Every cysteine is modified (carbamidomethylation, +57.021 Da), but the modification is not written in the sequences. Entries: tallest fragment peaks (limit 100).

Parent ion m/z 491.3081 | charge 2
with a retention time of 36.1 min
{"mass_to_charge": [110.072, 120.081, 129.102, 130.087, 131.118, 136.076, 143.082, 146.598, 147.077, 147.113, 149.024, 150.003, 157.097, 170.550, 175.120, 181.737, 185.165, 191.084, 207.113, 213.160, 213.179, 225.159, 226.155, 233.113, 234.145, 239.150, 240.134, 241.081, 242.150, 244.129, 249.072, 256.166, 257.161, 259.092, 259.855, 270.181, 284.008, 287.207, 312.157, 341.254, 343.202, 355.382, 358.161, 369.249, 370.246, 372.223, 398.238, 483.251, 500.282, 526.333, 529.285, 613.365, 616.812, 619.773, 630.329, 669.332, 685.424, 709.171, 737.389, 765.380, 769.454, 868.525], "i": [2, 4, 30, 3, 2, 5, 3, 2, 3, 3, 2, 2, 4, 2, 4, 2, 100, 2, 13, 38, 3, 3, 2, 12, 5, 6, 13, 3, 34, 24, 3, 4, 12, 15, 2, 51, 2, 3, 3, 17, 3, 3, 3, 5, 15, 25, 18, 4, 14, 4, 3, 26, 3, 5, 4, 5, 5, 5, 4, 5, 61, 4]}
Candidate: IVGVLQKPQ (confidence 0.99)
PTMs: none | Calculated mass: 980.6019 Da | Source protein: Circadian-associated transcriptional repressor (CIART, Q8N365) | Residues: 164-172 | Taxon: Homo sapiens | Observed mass: 980.602 Da | Order not shown by the fragments: none
Fragment ions:
internal VG-CO 129.102
y_1 147.077
internal VG 157.097
a_2 185.165
b_2 213.160
internal KP 226.155
internal LQ 242.150
y_2 244.129
internal VGV 256.166
internal QK 257.161
b_3 270.181
a_4 341.254
b_4 369.249
internal LQK 370.246
y_3 372.223
internal GVLQ 398.238
y_4-NH3 483.251
y_4 500.282
y_5 613.365
y_7 769.454
y_8 868.525

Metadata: Organism: Homo sapiens. Fragmentation technique: HCD.